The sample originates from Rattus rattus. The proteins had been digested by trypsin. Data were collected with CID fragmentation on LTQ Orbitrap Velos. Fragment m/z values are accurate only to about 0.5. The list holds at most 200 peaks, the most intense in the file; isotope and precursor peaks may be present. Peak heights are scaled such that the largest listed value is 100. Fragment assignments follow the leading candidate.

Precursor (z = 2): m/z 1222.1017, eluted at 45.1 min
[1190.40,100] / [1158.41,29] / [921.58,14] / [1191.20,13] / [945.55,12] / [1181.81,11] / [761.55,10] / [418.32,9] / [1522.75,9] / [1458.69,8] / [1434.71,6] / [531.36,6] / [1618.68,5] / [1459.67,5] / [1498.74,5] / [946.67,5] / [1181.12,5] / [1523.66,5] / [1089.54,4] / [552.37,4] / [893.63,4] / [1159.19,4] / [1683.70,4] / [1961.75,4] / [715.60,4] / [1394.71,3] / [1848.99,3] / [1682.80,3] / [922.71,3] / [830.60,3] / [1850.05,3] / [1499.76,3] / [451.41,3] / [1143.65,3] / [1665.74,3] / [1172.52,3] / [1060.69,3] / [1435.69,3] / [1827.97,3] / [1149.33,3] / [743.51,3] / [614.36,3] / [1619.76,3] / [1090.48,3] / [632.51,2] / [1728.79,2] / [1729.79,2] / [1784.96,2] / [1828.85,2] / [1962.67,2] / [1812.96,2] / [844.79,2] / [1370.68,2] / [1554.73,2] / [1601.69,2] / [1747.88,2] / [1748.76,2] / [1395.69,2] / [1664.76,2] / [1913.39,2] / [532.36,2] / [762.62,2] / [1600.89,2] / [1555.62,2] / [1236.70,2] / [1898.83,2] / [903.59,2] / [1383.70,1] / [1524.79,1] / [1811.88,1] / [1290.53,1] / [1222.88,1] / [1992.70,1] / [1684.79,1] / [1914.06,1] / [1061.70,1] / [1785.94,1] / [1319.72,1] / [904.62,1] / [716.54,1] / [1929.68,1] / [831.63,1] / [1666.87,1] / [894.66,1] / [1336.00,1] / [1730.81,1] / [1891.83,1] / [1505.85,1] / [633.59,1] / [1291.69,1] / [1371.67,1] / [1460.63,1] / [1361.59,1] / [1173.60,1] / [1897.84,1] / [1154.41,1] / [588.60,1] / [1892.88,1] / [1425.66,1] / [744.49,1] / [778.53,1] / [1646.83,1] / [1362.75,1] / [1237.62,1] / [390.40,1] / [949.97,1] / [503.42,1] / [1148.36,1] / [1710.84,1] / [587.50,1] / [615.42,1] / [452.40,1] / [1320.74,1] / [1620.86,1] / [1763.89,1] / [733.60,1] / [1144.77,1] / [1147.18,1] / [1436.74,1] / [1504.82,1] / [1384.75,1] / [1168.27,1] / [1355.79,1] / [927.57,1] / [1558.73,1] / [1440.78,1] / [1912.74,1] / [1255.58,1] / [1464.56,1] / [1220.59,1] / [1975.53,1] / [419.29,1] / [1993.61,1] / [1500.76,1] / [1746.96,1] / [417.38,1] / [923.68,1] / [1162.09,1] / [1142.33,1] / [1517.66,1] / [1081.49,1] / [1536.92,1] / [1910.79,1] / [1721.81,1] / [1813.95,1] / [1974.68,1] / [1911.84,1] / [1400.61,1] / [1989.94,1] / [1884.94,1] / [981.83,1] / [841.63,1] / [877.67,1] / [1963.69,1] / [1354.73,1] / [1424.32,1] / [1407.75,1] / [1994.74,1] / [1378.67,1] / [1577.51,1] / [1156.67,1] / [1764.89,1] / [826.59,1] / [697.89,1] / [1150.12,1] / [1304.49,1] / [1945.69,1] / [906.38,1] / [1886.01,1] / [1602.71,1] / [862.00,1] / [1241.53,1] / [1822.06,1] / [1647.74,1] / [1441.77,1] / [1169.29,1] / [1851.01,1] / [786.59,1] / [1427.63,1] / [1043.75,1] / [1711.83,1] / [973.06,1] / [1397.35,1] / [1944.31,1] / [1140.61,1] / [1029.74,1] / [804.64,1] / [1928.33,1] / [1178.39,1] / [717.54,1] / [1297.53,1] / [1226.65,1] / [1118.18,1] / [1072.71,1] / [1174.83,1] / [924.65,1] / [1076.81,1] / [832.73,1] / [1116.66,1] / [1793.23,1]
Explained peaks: y1 +K[iTRAQ8plex] 451.41 | y2 +T 552.37 | y3 +Y 715.60 | y5 +TE 945.55 | y6 +D 1060.69 | y10 1522.75 | y11 +C[Carbamidomethyl] 1682.80 | b1 +[iTRAQ8plex]-L 418.32 | b2 +L 531.36 | b3 +T 632.51 | b4 +E 761.55 | b5 +C[Carbamidomethyl] 921.58 | b7 +PA 1089.54 | b10 +M[Oxidation]M[Oxidation]D 1498.74 | b12 +TE 1728.79 | y11-NH3 1665.74 | b3-H2O 614.36 | b4-H2O 743.51 | a5 893.63 | b1 isotope 419.29 | y1 isotope 452.40 | b2 isotope 532.36 | b3-H2O isotope 615.42 | b3 isotope 633.59 | y3 isotope 716.54 | b4-H2O isotope 744.49 | b4 isotope 762.62 | b5 isotope 922.71 | y5 isotope 946.67 | y6 isotope 1061.70 | b7 isotope 1090.48 | b10 isotope 1499.76 | y10 isotope 1523.66 | y11-NH3 isotope 1666.87 | y11 isotope 1683.70 | b12 isotope 1729.79
Plausible peptides:
- [iTRAQ8plex]-LLTEC[Carbamidomethyl]PAM[Oxidation]M[Oxidation]DTEYTK[iTRAQ8plex]: 0.99
Elemental formula: C90[13C]14H171N23[15N]2O35S3 | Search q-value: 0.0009 | Protein: Exportin-2 (Cse1l, A0ABK0L107) | Observed mass: 2442.189 Da | Residues the ladder does not order: P6-A7, T11-E12